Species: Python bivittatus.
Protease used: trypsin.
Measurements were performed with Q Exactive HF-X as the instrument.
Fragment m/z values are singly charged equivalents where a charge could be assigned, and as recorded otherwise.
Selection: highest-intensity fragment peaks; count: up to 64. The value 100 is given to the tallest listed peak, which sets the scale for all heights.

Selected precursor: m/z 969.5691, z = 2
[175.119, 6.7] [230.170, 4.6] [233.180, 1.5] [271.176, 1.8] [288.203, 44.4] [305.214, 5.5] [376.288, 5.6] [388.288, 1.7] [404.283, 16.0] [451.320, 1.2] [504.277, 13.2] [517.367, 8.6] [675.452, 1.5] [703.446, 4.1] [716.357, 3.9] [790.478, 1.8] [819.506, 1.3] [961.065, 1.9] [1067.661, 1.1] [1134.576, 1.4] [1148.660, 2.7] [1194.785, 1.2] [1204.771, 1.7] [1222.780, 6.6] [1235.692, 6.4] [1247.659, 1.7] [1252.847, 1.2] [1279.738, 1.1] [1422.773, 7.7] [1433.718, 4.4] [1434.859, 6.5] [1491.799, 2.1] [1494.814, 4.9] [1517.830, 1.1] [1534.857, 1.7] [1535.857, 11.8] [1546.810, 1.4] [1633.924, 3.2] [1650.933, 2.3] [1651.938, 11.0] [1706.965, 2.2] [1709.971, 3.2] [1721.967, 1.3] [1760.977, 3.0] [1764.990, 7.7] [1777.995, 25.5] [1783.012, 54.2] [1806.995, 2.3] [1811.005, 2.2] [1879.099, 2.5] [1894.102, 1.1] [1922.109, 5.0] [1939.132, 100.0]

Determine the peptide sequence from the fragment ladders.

Neutral mass 1937.124 Da (precursor m/z 969.5691, 2+).

Starting from water plus a proton (19.018), the y series reads from the C-terminus:
y1 175.119: +156.101 = R
y2 288.203: +113.084 = L/I
y4 504.277: +216.074 = a gap that fits D + T, or E + S (order open)
y6 716.357: +212.080 = a gap that fits D + P (order open)
y7 1148.660: +432.303 = K(+304.21)
y8 1235.692: +87.032 = S
y10 1534.857: +299.165 = a gap that fits L/I + W (order open)
Last y ion to whole peptide (MH+): 403.27 = V with the terminal +304.21

Here is the b series, read from the N-terminus and starting from a proton (1.007):
b1 404.283: +403.276 = V with the terminal +304.21
b2 517.367: +113.084 = L/I
b3 703.446: +186.079 = W
b4 790.478: +87.032 = S
b5 1222.780: +432.302 = K(+304.21)
b7 1434.859: +212.079 = a gap that fits D + P (order open)
b9 1650.933: +216.074 = a gap that fits D + T, or E + S (order open)
Going from the last b ion to the whole peptide (MH+ minus water): 269.19 = a gap that fits L/I + R (order open)

These singly charged ions give only part of the sequence: [TMTpro]-VLWSK[TMTpro]<212.079><216.074>LR. L is written for L/I.

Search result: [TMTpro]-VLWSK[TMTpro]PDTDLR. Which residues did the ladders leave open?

212.079 Da is PD, whose residues add up to 212.080.
216.074 Da is TD, whose residues add up to 216.075.
The peptide's calculated mass is 1937.123 Da.

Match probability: 99%
Interpreted peaks:
y2: 288.20
b1: 404.28
y4: 504.28
b2: 517.37
y1: 175.12
b5: 1222.78
b7: 1434.86
y8: 1235.69
a1: 376.29
tag ion: 305.21
b3: 703.45
y6: 716.36
y7: 1148.66
b9: 1650.93
b4: 790.48
y2-NH3: 271.18
b5-H2O: 1204.77
y10: 1534.86
a3: 675.45
LWSK[TMTpro] internal: 819.51
a5: 1194.79
y10-NH3: 1517.83